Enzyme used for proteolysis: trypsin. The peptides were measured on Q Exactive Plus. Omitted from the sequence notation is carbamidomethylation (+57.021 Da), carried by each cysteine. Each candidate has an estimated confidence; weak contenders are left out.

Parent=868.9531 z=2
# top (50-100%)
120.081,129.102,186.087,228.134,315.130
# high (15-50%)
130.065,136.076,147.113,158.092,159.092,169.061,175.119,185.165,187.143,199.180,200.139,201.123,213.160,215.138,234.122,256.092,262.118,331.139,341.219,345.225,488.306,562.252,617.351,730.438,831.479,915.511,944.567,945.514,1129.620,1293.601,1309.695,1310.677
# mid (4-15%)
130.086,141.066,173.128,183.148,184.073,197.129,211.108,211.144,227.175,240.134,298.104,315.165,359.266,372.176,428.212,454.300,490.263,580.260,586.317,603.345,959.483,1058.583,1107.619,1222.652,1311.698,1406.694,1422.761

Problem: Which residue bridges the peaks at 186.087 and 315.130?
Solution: The peaks are 129.043 apart, matching glutamate (E) with residue mass 129.043.

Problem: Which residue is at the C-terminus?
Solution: K (lysine).

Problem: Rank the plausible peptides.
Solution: NAEISDYLTIEELVK
Confidence: firm, 99%

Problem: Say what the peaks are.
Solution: 129.102 (y1-H2O) | 130.086 (y1-NH3) | 136.076 (immonium Y) | 147.113 (y1) | 158.092 (a2) | 169.061 (b2-NH3) | 186.087 (b2) | 298.104 (b3-NH3) | 315.130 (b3) | 359.266 (y3) | 372.176 (IEE internal) | 428.212 (b4) | 488.306 (y4) | 617.351 (y5) | 730.438 (y6) | 831.479 (y7) | 944.567 (y8) | 1107.619 (y9) | 1222.652 (y10) | 1309.695 (y11) | 1422.761 (y12)

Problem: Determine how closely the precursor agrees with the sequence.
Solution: Compared with the calculated m/z (868.9513), the error amounts to +2.1 ppm.